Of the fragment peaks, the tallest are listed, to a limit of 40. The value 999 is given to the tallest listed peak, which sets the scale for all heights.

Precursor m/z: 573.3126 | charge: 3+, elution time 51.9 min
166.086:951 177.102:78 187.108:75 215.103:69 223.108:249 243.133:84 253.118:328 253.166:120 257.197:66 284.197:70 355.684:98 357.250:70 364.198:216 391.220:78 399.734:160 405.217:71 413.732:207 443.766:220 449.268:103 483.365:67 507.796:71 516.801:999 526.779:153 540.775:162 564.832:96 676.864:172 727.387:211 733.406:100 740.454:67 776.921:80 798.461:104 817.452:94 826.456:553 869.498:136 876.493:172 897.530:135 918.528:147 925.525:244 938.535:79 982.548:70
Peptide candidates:
#1 KKLIEYYKNGDLSF [90%]
Mods: none | Theoretical neutral mass: 1716.9087 Da | Matched intensity: 26% | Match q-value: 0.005
Marked peaks: 166.086 -> y1 +F, 253.118 -> y2 +S, 257.197 -> b2 +KK, 483.365 -> b4 +LI, 938.535 -> b7 +EYY, 676.864 -> b11 2+, 733.406 -> b12 2+ +L, 776.921 -> b13 2+ +S

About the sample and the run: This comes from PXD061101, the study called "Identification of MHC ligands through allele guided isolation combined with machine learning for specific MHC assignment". In terms of species, the sample is from Homo sapiens. Conditions of this sample: strain: LP-1; material: cell line MHC class I immunopeptides; extract: 50% acetonitrile C18 elution. Note that the peptides were measured with no protease digestion. Tandem mass spectra were obtained on Q Exactive by means of HCD fragmentation.